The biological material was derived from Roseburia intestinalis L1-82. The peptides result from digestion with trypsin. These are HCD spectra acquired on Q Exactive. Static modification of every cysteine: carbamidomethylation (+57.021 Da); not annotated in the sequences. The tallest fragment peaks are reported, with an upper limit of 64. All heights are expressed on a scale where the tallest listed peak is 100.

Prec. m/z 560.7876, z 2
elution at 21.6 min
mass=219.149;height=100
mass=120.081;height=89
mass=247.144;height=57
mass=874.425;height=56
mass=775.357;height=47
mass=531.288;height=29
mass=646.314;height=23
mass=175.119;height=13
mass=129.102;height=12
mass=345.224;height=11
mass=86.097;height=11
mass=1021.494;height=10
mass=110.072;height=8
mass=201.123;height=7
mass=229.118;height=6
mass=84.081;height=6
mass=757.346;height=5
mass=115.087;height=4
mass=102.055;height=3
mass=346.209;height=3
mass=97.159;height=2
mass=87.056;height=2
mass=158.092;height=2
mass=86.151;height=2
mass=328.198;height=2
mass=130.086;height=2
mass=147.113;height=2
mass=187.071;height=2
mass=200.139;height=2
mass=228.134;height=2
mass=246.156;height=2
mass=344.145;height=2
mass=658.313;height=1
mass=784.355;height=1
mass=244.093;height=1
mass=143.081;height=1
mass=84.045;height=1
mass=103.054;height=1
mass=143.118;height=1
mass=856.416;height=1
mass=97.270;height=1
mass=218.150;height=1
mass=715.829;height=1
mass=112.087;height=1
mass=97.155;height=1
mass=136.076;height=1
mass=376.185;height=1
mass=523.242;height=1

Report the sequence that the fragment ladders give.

The precursor at m/z 560.7876 with charge 2+ has a neutral mass of 1119.561 Da.

y series, read from the C-terminus, starting from water plus a proton (19.018):
y1 175.119: +156.101 = R
y3 345.224: +170.105 = a mass that would fit A + V, or G + L/I
y(n) 531.288: +186.064 = a mass that would fit W, or A + D, or E + G
y(n) 646.314: +115.026 = D
y(n) 775.357: +129.043 = E
y(n) 874.425: +99.068 = V
y(n) 1021.494: +147.069 = F
Remainder from the last y ion to MH+: 99.07 = V

b series, N-terminal end first, starting from the mass of a proton (1.007):
b2 247.144: +246.137 = a mass that would fit F + V
b3 346.209: +99.065 = V

Combined: VFVED[186.064][170.105]R. These steps give only the mass of each gap.

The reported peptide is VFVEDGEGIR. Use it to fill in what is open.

GE accounts for the 186.064 gap (calc. 186.064).
GI accounts for the 170.105 gap (calc. 170.106).
The whole peptide comes to 1119.556 Da, against 1119.561 measured.

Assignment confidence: almost certain
Marked peaks: 84.05 E-H2O immonium, 86.10 L/I immonium, 102.06 E immonium, 112.09 R-NH3 immonium, 120.08 F immonium, 158.09 y1-NH3, 175.12 y1, 187.07 internal-GE, 201.12 internal-VE-CO, 219.15 a2, 229.12 internal-VE, 244.09 internal-GEG, 247.14 b2, 328.20 b3-H2O, 344.15 internal-VED, 345.22 y3, 346.21 b3, 376.19 internal-FVE, 531.29 y5, 646.31 y6, 757.35 y7-H2O, 775.36 y7, 856.42 y8-H2O, 874.43 y8, 1021.49 y9